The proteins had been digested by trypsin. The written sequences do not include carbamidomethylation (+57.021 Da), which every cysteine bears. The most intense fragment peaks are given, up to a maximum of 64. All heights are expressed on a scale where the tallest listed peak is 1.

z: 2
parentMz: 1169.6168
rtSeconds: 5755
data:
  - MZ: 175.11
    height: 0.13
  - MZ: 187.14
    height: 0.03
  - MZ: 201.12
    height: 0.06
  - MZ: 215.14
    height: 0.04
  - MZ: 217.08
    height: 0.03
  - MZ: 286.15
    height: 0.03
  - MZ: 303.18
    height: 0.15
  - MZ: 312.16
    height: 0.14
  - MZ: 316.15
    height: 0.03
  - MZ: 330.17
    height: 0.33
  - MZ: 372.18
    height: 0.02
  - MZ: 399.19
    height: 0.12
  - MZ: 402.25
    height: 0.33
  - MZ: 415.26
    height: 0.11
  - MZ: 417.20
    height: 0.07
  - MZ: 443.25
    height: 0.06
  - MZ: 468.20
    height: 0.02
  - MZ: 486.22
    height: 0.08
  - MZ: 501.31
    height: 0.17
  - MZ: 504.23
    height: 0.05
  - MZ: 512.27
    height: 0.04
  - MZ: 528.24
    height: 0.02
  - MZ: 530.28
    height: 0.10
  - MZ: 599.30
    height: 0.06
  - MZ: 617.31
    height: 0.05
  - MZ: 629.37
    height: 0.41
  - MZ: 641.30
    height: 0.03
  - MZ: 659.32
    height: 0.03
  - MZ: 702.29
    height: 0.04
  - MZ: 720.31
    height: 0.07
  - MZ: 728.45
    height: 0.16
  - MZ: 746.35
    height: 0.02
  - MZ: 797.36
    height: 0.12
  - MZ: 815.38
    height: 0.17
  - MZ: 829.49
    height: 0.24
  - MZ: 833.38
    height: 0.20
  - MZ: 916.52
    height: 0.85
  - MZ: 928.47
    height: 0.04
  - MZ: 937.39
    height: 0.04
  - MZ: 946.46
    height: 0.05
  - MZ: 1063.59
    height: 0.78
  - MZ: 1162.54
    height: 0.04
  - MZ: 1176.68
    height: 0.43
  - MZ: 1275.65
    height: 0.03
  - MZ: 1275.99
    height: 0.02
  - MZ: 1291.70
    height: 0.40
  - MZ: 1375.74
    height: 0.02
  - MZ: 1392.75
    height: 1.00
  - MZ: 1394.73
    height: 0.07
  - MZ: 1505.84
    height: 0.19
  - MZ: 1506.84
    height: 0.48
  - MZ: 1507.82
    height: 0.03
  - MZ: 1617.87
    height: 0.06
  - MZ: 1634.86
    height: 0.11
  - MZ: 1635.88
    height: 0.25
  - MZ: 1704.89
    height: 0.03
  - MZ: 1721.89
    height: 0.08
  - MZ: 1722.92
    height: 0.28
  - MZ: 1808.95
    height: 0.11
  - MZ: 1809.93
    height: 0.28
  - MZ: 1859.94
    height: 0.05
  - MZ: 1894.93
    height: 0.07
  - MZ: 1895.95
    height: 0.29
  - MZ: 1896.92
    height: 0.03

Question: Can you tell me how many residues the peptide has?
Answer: Number of residues: 21.

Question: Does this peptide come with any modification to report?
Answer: None to report.

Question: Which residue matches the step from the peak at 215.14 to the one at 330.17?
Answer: The residue mass of aspartate (D) is 115.03, which matches the gap of 115.03.

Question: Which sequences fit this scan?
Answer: LTDLSSSEITDLFSTVQVVQR
Confidence: very high, 99%

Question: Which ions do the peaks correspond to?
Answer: y2 (303.18) | y3 (402.25) | y4 (501.31) | y5 (629.37) | y6 (728.45) | y7 (829.49) | y8 (916.52) | y9 (1063.59) | y10 (1176.68) | y11 (1291.70) | y12 (1392.75) | y13 (1505.84) | y14 (1634.86) | y15 (1721.89) | y16 (1808.95) | y17 (1895.95) | b2 (215.14) | b3 (330.17) | b4 (443.25) | b5 (530.28) | b6 (617.31) | b8 (833.38) | b9 (946.46) | b11 (1162.54) | b12 (1275.65) | y2-NH3 (286.15) | y12-NH3 (1375.74) | y14-NH3 (1617.87) | y15-NH3 (1704.89) | b3-H2O (312.16) | b5-H2O (512.27) | b6-H2O (599.30) | b8-H2O (815.38) | b9-H2O (928.47) | a2 (187.14) | a4 (415.26) | internal LS (201.12) | internal TD (217.08) | internal DLS (316.15) | internal TDLS (417.20)